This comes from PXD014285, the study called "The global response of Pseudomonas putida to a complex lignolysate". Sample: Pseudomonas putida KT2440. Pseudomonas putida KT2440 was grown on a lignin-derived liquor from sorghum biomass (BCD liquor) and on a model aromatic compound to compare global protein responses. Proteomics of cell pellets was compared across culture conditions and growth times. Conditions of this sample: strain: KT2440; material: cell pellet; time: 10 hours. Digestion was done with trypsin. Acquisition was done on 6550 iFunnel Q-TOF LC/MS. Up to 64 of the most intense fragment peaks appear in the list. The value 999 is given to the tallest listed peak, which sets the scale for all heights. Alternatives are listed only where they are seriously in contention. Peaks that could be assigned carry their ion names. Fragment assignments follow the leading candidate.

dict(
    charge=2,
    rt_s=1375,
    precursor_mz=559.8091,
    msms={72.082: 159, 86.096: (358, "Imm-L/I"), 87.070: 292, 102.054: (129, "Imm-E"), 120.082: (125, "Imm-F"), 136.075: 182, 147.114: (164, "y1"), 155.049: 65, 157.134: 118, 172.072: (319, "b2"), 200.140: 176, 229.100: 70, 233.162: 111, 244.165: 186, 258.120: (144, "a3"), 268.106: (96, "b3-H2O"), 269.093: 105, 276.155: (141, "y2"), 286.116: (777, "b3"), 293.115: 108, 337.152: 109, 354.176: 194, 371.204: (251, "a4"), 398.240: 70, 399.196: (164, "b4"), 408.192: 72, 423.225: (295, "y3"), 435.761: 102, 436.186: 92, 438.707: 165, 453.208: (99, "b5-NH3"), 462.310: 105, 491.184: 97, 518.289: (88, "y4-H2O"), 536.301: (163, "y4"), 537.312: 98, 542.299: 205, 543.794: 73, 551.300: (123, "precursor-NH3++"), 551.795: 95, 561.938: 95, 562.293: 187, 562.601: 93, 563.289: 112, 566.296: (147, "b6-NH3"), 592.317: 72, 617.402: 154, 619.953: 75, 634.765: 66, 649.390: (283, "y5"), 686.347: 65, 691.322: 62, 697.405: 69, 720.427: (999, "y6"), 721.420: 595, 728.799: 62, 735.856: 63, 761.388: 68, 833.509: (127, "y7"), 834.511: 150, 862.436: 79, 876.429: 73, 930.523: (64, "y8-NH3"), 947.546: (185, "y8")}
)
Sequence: GNNIALIFEK (near certain)
Calculated monoisotopic mass: 1117.6132 Da
Precursor error: -8.5 ppm
Matched intensity: 50%
Backbone bonds with an ion: 8 of 9